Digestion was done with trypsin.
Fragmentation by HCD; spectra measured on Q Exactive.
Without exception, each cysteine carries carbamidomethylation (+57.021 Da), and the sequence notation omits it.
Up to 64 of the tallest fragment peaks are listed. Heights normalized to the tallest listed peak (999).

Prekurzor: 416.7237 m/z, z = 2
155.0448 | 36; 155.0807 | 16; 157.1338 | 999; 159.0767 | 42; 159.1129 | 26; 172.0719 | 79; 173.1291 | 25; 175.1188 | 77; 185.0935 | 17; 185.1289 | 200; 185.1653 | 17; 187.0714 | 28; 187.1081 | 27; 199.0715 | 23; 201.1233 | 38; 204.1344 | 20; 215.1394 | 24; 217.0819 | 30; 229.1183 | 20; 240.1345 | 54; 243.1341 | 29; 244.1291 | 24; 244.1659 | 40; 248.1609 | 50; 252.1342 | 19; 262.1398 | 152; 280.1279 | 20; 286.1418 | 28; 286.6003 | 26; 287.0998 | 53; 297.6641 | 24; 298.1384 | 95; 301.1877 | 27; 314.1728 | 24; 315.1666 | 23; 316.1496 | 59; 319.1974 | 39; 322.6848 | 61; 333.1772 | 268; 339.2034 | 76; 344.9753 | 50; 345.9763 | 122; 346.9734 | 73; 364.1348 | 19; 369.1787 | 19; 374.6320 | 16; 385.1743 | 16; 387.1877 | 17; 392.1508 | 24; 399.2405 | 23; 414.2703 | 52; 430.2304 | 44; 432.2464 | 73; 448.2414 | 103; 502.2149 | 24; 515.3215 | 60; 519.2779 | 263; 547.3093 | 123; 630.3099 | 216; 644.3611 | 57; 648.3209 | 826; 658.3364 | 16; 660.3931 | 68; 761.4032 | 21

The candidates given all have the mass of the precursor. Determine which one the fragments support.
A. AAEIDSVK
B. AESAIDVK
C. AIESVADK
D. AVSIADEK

C.

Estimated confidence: high, 99%
Ions assigned: y2 = 262.1398, y3 = 333.1772, y4 = 432.2464, y5 = 519.2779, y6 = 648.3209, y7 = 761.4032, b2 = 185.1289, b3 = 314.1728, y2-H2O = 244.1291, y3-H2O = 315.1666, y3-NH3 = 316.1496, y6-H2O = 630.3099, a2 = 157.1338, internal-AD-CO = 159.0767, internal-SV-CO = 159.1129, internal-AD = 187.0714, internal-SV = 187.1081, internal-ES-H2O = 199.0715, internal-IE-CO = 215.1394, internal-ES = 217.0819, internal-IE = 243.1341, internal-VAD = 286.1418, internal-ESVA = 387.1877
Probably mixed in: GNLVEATK [z=2] - b2 = 172.0719, y2 = 248.1609, y3 = 319.1974, y4 = 448.2414, y5 = 547.3093, y6 = 660.3931